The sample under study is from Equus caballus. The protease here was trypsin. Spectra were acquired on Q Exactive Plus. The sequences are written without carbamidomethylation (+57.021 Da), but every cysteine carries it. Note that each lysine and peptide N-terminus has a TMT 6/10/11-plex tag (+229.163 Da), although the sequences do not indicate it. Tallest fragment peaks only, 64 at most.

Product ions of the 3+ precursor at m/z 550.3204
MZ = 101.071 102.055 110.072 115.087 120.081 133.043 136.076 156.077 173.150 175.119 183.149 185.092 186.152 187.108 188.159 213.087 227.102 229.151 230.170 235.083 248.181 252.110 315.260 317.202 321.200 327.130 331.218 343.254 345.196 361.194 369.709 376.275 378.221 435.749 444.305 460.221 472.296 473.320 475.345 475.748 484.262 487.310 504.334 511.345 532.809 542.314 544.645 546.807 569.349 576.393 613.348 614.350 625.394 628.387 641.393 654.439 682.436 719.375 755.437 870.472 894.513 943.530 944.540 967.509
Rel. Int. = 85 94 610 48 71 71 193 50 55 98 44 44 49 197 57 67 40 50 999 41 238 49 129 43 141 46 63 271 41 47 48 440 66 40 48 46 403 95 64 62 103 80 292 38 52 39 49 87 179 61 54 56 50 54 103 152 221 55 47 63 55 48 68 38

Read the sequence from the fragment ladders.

From precursor m/z 550.3204 and charge 3+, the neutral mass comes to 1647.939 Da.

y series, reading in from the C-terminus, initial value water plus a proton (19.018):
y1 376.275: +357.257 = K(+229.16)
y2 504.334: +128.059 = Q
y3 641.393: +137.059 = H
y4 755.437: +114.044 = N
y6 967.509: +212.072 = a gap that could be D + P
From the final y ion to the full peptide (MH+): 681.44 = an unread stretch

b ladder, starting at 1.007 for a proton, read from the N-terminus:
b1 343.254: +342.247 = L/I with the terminal +229.16
b2 472.296: +129.042 = E
b3 569.349: +97.053 = P
b4 682.436: +113.087 = L/I
b6 894.513: +212.077 = a gap that could be D + P

Partial sequence: LEPL[212.077]NHQK. Any L could be I.

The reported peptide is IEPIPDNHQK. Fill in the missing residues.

Gap 212.077 -> PD (212.080)
Calculated mass 1647.935 Da; observed 1647.939 Da.

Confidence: 99%
Assignments: tag ion at 230.170; imm H at 110.072; y1 at 376.275; b2 at 472.296; y2 at 504.334; b1 at 343.254; b4 at 682.436; b3 at 569.349; a4 at 654.439; y3 2+ at 321.200; a1 at 315.260; y3 at 641.393; y6 2+ at 484.262; imm E at 102.055; imm Q at 101.071; y2-NH3 at 487.310; int. PD at 213.087; y4 2+ at 378.221; y6-NH3 2+ at 475.748; b6 at 894.513; int. NH at 252.110; parent-NH3 3+ at 544.645; y4-NH3 2+ at 369.709; a2 at 444.305; y4 at 755.437; int. PDN at 327.130; int. PD-CO at 185.092; int. EP at 227.102; y6 at 967.509